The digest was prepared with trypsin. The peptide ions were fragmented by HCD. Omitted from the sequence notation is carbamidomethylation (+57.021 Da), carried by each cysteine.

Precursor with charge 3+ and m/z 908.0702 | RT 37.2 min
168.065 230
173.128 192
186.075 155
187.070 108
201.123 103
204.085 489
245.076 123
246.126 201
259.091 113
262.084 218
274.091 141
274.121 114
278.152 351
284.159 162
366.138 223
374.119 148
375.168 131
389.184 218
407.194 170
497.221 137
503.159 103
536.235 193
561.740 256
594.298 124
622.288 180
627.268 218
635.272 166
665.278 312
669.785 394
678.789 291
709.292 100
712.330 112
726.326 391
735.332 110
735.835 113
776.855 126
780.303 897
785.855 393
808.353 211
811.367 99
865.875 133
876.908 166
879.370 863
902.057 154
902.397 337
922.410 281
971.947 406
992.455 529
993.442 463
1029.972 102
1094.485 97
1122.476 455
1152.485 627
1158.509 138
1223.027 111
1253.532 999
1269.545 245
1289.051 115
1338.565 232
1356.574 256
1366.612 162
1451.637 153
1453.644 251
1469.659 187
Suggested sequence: ADVQAHGEGQEFSITCLVDEEEMK - 99%
Modifications: only the fixed ones
Chemical formula: C113H176N30O44S2
Cleavages seen: 16 of 23
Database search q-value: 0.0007
Measured neutral mass: 2721.189 Da
Stretches of unproven order: A1-D2, V3-H6, G7-E8, G9-Q10, M23-K24
Peak assignments: 278.152 (y2), 407.194 (y3), 536.235 (y4), 665.278 (y5), 780.303 (y6), 879.370 (y7), 992.455 (y8), 1152.485 (y9), 1253.532 (y10), 627.268 (y10^2), 1366.612 (y11), 1453.644 (y12), 187.070 (b2), 622.288 (b6), 808.353 (b8), 993.442 (b10), 497.221 (b10^2), 1122.476 (b11), 561.740 (b11^2), 1269.545 (b12), 635.272 (b12^2), 1356.574 (b13), 678.789 (b13^2), 1469.659 (b14), 735.332 (b14^2), 785.855 (b15^2), 865.875 (b16^2), 922.410 (b17^2), 971.947 (b18^2), 1158.509 (b21^2), 1223.027 (b22^2), 389.184 (y3-H2O), 1338.565 (b13-H2O), 669.785 (b13-H2O^2), 1451.637 (b14-H2O), 726.326 (b14-H2O^2), 776.855 (b15-H2O^2), 594.298 (a6), 1094.485 (a11), 902.057 (p-H2O^3), 902.397 (p-NH3^3), 173.128 (SI-CO internal), 201.123 (SI internal), 245.076 (DE internal), 246.126 (CL-CO internal), 259.091 (EE internal), 262.084 (TC internal), 274.121 (CL internal), 374.119 (DEE internal), 375.168 (ITC internal), 503.159 (DEEE internal), 735.835 (b14^2+i)